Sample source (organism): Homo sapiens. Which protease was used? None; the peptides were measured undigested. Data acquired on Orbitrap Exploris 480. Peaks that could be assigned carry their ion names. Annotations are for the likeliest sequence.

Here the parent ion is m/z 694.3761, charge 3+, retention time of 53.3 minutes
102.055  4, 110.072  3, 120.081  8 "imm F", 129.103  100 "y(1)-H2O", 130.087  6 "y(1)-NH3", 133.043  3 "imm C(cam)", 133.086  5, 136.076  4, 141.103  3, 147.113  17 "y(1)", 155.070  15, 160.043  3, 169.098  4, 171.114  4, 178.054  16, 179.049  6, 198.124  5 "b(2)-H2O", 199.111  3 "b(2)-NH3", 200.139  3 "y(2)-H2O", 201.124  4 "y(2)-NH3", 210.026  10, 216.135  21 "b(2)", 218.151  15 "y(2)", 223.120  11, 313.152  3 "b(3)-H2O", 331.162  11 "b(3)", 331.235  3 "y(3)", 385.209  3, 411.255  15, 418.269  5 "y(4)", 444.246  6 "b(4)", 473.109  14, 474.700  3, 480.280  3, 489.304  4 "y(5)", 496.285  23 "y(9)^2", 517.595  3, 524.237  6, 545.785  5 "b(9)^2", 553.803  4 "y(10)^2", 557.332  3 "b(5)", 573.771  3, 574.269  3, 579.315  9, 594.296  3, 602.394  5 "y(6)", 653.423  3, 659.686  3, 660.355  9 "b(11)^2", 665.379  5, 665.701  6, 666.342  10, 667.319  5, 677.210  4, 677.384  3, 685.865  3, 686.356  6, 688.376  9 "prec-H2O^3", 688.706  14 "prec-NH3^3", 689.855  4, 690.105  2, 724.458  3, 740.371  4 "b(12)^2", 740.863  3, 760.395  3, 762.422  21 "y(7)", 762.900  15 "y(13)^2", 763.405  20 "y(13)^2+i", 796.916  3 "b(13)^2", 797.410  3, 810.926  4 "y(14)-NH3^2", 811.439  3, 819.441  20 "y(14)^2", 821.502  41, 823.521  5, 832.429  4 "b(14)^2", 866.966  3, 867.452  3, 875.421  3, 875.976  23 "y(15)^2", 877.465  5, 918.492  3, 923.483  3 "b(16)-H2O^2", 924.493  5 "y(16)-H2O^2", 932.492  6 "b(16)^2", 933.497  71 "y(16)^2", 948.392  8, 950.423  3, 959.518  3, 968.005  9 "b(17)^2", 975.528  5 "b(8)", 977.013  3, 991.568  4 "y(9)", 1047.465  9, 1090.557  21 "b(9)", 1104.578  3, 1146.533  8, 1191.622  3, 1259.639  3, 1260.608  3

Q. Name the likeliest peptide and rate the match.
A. {"SKDLLFRDDTKC[Carbamidomethyl]LASIAK": "secure"}

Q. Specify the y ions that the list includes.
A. y1, y2, y3, y4, y5, y6, y7, y9, y10, y13, y14, y15 and y16.

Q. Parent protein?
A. Serotransferrin (TF, Q29443, Bos taurus), residues 652 to 669.

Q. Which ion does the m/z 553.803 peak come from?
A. m/z 553.803 is due to y(10)^2, that is, the last 10 residues (DTKCLASIAK), charge 2+.

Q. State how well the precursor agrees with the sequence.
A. Theory gives m/z 694.3735; the error is then +3.7 ppm.